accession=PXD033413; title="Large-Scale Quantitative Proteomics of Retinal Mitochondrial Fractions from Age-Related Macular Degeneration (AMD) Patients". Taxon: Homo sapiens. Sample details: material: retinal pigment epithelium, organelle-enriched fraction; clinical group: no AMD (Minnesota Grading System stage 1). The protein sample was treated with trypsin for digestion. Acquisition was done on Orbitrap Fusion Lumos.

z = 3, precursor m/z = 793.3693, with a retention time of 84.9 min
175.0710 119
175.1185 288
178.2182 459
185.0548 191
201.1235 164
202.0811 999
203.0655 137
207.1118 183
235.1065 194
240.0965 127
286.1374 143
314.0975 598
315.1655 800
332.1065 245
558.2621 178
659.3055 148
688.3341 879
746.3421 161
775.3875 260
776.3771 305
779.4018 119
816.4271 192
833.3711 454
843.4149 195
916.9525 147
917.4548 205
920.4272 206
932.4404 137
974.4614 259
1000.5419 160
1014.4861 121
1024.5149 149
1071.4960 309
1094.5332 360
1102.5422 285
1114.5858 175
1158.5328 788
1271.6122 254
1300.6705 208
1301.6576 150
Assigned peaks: y1 +R (175.1185) | y6 (688.3341) | y7 +K (816.4271) | y9 +AL (1000.5419) | y10 +N (1114.5858) | y11 +W (1300.6705) | y14(2+) +EQQ (843.4149) | y15(2+) +F (916.9525) | y16(2+) +D (974.4614) | b2 +DS (203.0655) | b3 +E (332.1065) | b2-H2O (185.0548) | b3-H2O (314.0975) | a2 (175.0710) | y15(2+) 13C (917.4548)
Possible sequences:
1. DSEVDFEQQWNALKPNTNSR (confidence 99%)
Modifications: none | Error: -3.1 ppm | Matched intensity: 35% | From protein: Serine/threonine-protein kinase LMTK2 (LMTK2, Q8IWU2) | Organism: Homo sapiens | Precursor neutral mass: 2377.086 Da | Order not shown by the fragments: D1-S2, E7-Q9, A12-L13, P15-S19